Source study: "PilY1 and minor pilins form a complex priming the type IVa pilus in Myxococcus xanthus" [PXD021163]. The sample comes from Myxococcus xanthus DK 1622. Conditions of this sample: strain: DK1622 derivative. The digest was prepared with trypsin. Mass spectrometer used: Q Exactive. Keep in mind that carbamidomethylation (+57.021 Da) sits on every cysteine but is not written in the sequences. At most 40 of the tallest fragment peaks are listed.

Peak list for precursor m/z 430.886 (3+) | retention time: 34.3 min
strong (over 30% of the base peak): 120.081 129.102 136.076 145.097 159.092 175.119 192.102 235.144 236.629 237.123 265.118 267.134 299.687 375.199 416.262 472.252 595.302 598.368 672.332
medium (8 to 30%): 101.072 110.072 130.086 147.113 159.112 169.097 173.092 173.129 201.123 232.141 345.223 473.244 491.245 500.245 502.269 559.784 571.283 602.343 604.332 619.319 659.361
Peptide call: TADRLDFPAER (confidence 99%)
Chemical formula: C55H87N17O19 | Monoisotopic mass: 1289.6364 Da | Share of listed intensity explained: 39% | Cleavages seen: 7 of 10 | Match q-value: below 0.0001 | From protein: Metallo-beta-lactamase family protein (MXAN_5949, Q1CZT7) | Protein's organism: Myxococcus xanthus | Neutral mass: 1289.636 Da
Annotated peaks: {"120.081": "immonium F", "145.097": "a2", "173.092": "b2", "175.119": "y1", "236.629": "y4(2+)", "375.199": "y3", "472.252": "y4", "500.245": "internal-DRLD", "502.269": "y8(2+)", "559.784": "y9(2+)", "595.302": "y10(2+)", "619.319": "y5", "672.332": "b6"}